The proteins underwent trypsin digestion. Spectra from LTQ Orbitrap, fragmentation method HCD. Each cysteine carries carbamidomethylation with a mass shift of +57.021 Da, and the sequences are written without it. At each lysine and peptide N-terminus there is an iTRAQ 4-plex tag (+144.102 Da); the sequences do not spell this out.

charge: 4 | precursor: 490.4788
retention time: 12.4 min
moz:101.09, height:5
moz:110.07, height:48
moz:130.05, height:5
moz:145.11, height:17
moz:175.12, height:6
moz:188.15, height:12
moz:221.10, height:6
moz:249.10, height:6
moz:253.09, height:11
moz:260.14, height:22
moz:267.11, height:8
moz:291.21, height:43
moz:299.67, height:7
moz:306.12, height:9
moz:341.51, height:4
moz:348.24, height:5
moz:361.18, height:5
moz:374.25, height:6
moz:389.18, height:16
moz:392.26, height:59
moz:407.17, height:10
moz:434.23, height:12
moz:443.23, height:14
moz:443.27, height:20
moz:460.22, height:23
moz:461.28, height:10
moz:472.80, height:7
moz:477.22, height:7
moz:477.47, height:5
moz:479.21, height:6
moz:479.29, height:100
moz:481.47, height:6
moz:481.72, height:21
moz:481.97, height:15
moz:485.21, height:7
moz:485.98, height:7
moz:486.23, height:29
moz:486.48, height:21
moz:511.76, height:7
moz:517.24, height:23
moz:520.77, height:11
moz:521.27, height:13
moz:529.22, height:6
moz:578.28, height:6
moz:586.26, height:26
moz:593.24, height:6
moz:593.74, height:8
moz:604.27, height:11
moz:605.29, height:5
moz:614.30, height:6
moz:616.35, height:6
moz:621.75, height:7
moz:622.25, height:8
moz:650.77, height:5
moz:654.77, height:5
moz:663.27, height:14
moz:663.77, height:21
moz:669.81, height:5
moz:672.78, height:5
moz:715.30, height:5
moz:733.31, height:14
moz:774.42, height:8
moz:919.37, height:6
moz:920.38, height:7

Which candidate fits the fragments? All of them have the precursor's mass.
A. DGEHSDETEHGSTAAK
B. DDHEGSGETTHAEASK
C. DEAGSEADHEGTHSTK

The answer is DEAGSEADHEGTHSTK, option C. Per candidate, the matched b and y ions number 2 for A, 2 for B and 16 for C.

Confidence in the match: confident, 99%
Peak annotations: 110.07 -> imm. H; 145.11 -> whole tag; 249.10 -> int(HE-H2O); 253.09 -> int(DH); 260.14 -> b1; 267.11 -> int(HE); 291.21 -> y1; 299.67 -> y4-H2O^2+; 361.18 -> a2; 374.25 -> y2-H2O; 389.18 -> b2; 392.26 -> y2; 443.23 -> y7-H2O^2+; 460.22 -> b3; 461.28 -> y3-H2O; 479.29 -> y3; 485.98 -> p-H2O^4+; 486.23 -> p-NH3^4+; 486.48 -> p-NH3^4+ 13C; 511.76 -> y8-H2O^2+; 517.24 -> b4; 520.77 -> y8^2+; 521.27 -> y8^2+ 13C; 578.28 -> y9^2+; 586.26 -> b5-H2O; 593.24 -> b10^2+; 593.74 -> b10^2+ 13C; 604.27 -> b5; 616.35 -> y4; 621.75 -> b11^2+; 622.25 -> b11^2+ 13C; 663.27 -> b12-H2O^2+; 663.77 -> b12-H2O^2+ 13C; 715.30 -> b6-H2O; 733.31 -> b6; 774.42 -> y6; 919.37 -> b8; 920.38 -> b8 13C